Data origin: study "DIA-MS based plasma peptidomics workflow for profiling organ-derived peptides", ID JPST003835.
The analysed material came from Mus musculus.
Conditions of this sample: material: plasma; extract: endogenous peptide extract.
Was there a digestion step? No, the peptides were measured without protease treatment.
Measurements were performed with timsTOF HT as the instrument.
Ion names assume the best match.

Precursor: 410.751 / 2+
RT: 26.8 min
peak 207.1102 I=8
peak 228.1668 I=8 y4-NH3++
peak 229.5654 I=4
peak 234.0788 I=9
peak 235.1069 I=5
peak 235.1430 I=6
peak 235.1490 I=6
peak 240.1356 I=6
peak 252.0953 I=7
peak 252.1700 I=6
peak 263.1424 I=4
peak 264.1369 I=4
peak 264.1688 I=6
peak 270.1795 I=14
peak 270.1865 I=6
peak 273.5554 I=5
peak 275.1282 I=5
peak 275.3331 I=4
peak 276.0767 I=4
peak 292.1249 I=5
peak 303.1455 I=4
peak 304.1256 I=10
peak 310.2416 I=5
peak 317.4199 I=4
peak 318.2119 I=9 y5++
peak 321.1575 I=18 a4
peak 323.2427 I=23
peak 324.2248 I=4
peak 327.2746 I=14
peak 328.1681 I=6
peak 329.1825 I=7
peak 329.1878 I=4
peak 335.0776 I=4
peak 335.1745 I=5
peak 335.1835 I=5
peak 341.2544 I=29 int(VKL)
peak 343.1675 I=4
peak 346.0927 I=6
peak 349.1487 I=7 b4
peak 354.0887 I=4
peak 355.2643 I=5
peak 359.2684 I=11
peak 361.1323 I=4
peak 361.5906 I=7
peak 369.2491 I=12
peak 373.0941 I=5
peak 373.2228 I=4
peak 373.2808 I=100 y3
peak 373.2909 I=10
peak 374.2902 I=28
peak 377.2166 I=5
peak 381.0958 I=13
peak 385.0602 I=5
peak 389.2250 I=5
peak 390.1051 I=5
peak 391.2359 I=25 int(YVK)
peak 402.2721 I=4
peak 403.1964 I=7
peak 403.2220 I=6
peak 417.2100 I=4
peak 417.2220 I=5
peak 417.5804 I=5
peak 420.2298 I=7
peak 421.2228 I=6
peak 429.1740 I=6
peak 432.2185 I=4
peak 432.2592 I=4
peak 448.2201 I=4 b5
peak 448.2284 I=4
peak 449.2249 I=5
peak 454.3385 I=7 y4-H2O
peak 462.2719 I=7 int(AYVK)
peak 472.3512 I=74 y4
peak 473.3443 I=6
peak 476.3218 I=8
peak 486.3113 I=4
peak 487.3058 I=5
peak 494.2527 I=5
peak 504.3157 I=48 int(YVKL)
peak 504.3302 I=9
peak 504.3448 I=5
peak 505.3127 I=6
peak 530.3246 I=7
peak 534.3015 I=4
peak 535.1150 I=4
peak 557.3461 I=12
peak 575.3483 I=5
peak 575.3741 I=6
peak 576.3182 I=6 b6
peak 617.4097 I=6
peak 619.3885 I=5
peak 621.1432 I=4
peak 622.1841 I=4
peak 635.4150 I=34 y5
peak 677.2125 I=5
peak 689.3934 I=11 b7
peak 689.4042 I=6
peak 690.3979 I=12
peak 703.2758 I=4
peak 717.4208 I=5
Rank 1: GGAYVKLL, strong, 95%
Molecular formula: C39H65N9O10
Share of listed intensity explained: 41%
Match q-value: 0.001
Protein: Calnexin (Canx, P35564)